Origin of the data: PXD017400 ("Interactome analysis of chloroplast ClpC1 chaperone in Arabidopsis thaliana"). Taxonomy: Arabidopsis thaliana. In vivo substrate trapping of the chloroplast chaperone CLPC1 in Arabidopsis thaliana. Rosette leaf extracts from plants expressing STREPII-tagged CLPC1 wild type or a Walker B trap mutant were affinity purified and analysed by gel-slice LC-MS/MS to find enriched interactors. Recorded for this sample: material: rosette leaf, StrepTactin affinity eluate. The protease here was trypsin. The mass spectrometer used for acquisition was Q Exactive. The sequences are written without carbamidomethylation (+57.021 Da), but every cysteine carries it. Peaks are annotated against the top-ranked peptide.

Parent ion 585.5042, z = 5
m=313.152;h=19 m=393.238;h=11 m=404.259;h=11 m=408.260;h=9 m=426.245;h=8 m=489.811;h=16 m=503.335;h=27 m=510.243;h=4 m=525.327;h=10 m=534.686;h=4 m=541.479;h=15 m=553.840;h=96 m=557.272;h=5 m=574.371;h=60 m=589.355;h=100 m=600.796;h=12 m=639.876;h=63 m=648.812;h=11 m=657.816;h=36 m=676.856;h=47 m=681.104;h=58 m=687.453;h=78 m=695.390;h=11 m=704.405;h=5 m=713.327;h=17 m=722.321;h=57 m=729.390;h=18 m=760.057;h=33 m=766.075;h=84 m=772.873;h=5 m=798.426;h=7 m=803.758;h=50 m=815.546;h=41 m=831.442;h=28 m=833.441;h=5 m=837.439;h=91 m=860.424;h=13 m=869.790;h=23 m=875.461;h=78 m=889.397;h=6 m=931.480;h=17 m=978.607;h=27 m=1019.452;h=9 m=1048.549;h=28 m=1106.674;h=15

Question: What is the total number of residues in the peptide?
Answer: The peptide has 27 residues.

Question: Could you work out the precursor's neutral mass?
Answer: It is 2922.485 Da, since (m/z − 1.00728) × 5 gives that value.

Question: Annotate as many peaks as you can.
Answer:
313.152 → PNT internal
393.238 → y11+++
404.259 → y3
489.811 → y8++
503.335 → y4
525.327 → y9++
553.840 → y10++
557.272 → PNTLM internal
574.371 → y5
589.355 → y11++
639.876 → y12++
687.453 → y6
695.390 → y13-H2O++
704.405 → y13++
766.075 → y21+++
803.758 → y22+++
815.546 → y7
837.439 → y23+++
875.461 → y24+++
889.397 → b8-NH3
931.480 → y18++
978.607 → y8
1106.674 → y10

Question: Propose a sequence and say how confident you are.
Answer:
1. AMPNTLMFRPADGNETAGAYKIAVTKR (0.99)